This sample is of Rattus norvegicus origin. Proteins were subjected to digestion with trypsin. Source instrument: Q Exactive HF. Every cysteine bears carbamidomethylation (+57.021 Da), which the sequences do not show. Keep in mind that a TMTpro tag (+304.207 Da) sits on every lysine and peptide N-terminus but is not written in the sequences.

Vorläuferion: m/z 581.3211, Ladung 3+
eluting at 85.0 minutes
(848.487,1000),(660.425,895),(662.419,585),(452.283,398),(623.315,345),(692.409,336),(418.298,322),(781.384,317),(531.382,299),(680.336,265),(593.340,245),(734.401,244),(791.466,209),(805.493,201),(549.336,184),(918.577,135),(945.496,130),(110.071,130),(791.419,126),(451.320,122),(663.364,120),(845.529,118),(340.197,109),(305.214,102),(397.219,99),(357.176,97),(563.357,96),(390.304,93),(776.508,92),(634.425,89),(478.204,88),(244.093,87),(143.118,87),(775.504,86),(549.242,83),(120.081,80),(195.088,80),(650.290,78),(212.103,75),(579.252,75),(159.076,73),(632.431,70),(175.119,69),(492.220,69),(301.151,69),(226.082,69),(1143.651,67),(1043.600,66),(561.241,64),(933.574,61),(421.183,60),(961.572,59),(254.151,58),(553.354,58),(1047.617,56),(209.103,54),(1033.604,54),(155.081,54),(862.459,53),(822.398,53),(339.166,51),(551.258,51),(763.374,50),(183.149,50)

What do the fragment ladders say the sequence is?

The neutral mass calculated from the precursor m/z 581.3211 and charge 3+ is 1740.941 Da.

Start at 19.018 (water plus a proton) and follow the y series from the C-terminus:
y? 340.197: +321.179 = a gap that this step does not resolve
y? 397.219: +57.022 = G
y? 623.315: +226.096 = tentatively E + P, order unknown
y? 680.336: +57.021 = G
y? 781.384: +101.048 = T
Difference between MH+ and the last y ion: 960.56 = a gap that this step does not resolve

With a proton (1.007) as the starting point, the b ladder from the N-terminus reads:
b1 418.298: +417.291 = L/I with the terminal +304.21
b2 531.382: +113.084 = L/I
b3 660.425: +129.043 = E
b4 791.466: +131.041 = M
b5 848.487: +57.021 = G
b6 961.572: +113.085 = L/I

These steps get as far as LLEMGLTG<226.096>G<321.179>, leaving the gaps open. Leu and Ile weigh the same, so both are written L.

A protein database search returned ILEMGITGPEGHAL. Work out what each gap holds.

Gap 226.096 -> PE (226.095)
Gap 321.179 -> HAL (321.180)
The whole peptide comes to 1740.940 Da, against 1740.941 measured.

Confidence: almost certain, 99%
Interpreted peaks: y3 (340.20); y4 (397.22); y6 (623.32); y7 (680.34); y8 (781.38); b1 (418.30); b2 (531.38); b3 (660.43); b4 (791.47); b5 (848.49); b6 (961.57); y8-18 (763.37); a1 (390.30); a3 (632.43); a6 (933.57); internal GP (155.08); internal TG (159.08); internal GH (195.09); internal HA (209.10); internal PEGH (421.18); internal PEGHA (492.22); immonium H (110.07); cleaved tag (305.21)